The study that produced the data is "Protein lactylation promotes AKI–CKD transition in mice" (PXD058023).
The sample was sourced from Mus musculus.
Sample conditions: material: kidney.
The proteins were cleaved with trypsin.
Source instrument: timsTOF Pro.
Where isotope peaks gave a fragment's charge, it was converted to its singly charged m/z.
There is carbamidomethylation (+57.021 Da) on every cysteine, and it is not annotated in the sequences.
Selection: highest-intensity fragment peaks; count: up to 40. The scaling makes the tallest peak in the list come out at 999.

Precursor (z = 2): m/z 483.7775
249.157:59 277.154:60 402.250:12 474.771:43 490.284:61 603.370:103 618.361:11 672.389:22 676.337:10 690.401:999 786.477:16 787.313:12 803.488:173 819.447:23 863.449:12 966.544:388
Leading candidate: YLSLK(+86.04)EK (more likely than not); YLSLKEK(+86.04) (less likely)
The peaks do not settle the modification site.
From protein: von Willebrand factor A domain-containing protein 8 (Vwa8, Q8CC88)
Species: Mus musculus
Annotated peaks (best match):
| m/z | ion |
|---|---|
| 249.157 | a2 |
| 277.154 | b2 |
| 402.250 | y6^2 |
| 474.771 | prec-H2O^2 |
| 490.284 | y3 |
| 603.370 | y4 |
| 672.389 | y5-H2O |
| 690.401 | y5 |
| 803.488 | y6 |
| 966.544 | prec |